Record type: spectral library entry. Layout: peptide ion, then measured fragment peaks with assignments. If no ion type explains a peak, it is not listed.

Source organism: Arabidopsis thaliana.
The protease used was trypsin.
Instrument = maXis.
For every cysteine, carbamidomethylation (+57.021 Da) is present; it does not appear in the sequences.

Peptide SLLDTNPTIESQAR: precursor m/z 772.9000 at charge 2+
312.154   3 "int LDT-H2O"
314.207   4 "b3"
330.166   3 "int LDT"
411.222   3 "b4-H2O"
429.234   7 "b4"
444.209   4 "int LDTN"
451.241   6 "y8 2+"
461.247   9 "y4"
512.271   5 "b5-H2O"
530.280   6 "b5"
549.785   4 "y10-H2O 2+"
590.289   19 "y5"
644.323   7 "b6"
664.332   3 "y12-NH3 2+"
672.842   3 "y12 2+"
703.374   8 "y6"
763.891   6 "precursor-H2O 2+"
804.418   9 "y7"
883.462   6 "y8-H2O"
901.474   100 "y8"
1015.517   25 "y9"
1098.562   16 "y10-H2O"
1116.566   16 "y10"
1213.575   3 "y11-H2O"
1231.592   22 "y11"
1344.676   7 "y12"
Estimated confidence: confident